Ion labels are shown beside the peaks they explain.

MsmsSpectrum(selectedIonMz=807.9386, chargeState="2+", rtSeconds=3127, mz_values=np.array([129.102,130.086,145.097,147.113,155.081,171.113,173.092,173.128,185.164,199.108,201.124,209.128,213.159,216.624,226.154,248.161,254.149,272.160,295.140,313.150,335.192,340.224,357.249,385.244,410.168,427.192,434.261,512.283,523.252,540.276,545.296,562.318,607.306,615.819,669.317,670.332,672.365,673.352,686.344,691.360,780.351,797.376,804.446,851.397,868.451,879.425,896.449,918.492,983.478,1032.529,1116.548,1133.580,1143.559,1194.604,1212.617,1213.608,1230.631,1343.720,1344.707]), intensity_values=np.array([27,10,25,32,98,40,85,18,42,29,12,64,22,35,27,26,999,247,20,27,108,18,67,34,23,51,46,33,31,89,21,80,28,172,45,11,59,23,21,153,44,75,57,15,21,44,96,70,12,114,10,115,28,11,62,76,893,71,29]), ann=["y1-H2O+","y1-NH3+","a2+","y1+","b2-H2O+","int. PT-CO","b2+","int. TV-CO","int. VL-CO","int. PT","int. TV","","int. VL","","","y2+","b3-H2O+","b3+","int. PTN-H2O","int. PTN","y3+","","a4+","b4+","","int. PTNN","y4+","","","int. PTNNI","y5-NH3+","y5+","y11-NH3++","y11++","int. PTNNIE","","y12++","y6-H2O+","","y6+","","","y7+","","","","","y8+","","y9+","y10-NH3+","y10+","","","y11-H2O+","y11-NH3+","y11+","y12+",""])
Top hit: ATVLPTNNIEQVSTK, 0.99
Modifications: none; Monoisotopic mass: 1613.8625 Da; Precursor mass error: +0.1 ppm; Explained intensity: 87%; Cleavages seen: 13 of 14; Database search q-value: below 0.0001; From protein: Carbamoyl phosphate synthase small chain (carA, Q8DUP4); Residues: 147-161; Observed mass: 1613.863 Da

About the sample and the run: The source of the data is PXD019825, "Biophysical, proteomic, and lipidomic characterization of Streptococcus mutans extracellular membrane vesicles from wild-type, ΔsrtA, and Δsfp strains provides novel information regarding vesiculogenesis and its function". Sample: Streptococcus mutans serotype C. Conditions of this sample: material: cytoplasmic membrane; medium: Terleckyj defined medium; genotype: srtA deletion. Digestion was done with trypsin. For these measurements the instrument was Q Exactive HF.